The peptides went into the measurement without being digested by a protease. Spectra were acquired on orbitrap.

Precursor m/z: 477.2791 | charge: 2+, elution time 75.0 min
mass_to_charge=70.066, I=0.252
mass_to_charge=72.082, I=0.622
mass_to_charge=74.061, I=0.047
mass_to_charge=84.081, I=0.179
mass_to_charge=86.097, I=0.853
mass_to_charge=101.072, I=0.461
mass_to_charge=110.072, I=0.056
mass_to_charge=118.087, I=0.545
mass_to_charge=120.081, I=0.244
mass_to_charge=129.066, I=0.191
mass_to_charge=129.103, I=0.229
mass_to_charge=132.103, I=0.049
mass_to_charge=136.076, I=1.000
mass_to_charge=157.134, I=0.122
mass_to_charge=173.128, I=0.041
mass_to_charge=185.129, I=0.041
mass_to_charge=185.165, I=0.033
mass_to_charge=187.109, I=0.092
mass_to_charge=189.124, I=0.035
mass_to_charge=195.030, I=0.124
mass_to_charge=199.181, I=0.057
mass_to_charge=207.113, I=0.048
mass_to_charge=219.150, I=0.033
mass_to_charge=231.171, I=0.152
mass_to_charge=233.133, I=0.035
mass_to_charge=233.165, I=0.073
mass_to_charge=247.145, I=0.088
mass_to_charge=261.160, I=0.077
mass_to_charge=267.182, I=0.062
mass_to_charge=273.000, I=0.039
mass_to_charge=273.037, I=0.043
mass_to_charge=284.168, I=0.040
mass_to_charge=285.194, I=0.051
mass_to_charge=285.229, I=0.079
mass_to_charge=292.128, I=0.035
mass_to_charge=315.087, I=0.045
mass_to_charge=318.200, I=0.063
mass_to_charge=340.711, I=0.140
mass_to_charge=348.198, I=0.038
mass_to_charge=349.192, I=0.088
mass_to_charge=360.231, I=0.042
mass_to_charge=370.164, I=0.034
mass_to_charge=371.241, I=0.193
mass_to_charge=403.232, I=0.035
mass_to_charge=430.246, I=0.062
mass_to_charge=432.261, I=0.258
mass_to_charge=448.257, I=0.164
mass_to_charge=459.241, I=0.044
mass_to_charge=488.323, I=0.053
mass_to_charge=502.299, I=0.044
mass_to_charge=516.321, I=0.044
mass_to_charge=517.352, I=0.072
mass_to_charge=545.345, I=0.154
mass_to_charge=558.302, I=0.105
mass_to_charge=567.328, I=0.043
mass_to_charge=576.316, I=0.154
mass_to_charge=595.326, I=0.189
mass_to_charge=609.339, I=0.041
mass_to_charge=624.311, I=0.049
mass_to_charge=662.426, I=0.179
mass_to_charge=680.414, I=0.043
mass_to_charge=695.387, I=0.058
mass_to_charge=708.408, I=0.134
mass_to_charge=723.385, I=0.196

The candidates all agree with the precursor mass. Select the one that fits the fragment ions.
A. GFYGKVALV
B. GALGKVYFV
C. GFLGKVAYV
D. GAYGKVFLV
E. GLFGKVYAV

Choose D, GAYGKVFLV.

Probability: 90%
Could also be: GSFGKVFLV, probability 5%
Assigned peaks (top candidate):
imm(V)	72.082
imm(K-NH3)	84.081
imm(L/I)	86.097
a2	101.072
y1	118.087
imm(F)	120.081
b2	129.066
imm(Y)	136.076
internal VF-CO	219.150
y2	231.171
internal FL-CO	233.165
internal VF	247.145
internal FL	261.160
internal GKV	285.194
b3	292.128
y3-H2O	360.231
internal GKVF	432.261
internal YGKV	448.257
b5-H2O	459.241
internal KVFL	488.323
b6-H2O	558.302
b6	576.316
y6	662.426
a7	695.387
b7	723.385